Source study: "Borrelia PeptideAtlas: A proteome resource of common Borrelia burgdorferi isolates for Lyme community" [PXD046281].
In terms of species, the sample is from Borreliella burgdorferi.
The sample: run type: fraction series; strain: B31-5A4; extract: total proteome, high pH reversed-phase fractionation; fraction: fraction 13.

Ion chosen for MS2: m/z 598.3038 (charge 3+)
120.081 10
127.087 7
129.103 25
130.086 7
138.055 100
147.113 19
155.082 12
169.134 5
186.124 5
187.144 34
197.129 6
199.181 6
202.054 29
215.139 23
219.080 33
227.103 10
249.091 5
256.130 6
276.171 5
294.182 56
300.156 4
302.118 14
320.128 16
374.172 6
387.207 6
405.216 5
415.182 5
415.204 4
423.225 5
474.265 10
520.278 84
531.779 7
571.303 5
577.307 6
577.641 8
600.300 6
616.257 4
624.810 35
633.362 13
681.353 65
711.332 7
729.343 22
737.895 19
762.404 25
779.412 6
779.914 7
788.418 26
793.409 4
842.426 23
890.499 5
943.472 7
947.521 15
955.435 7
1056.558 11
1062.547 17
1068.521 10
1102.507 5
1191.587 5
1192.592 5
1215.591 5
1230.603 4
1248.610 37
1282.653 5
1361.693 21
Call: [Acetyl]-EFILS[Phospho]IN[Deamidated]GLFKNFK (likely); [Acetyl]-EFILS[Phospho]INGLFKN[Deamidated]FK (unlikely)
The fragments leave the site open.
Measured neutral mass: 1791.890 Da
Assignments (top candidate): 120.081: immonium F; 129.103: y1-H2O; 130.086: y1-NH3; 147.113: y1; 276.171: y2-H2O; 294.182: y2; 624.810: y10++; 681.353: y11++; 737.895: y12++; 842.426: b7-H3PO4; 1230.603: y10-H2O; 1248.610: y10; 1361.693: y11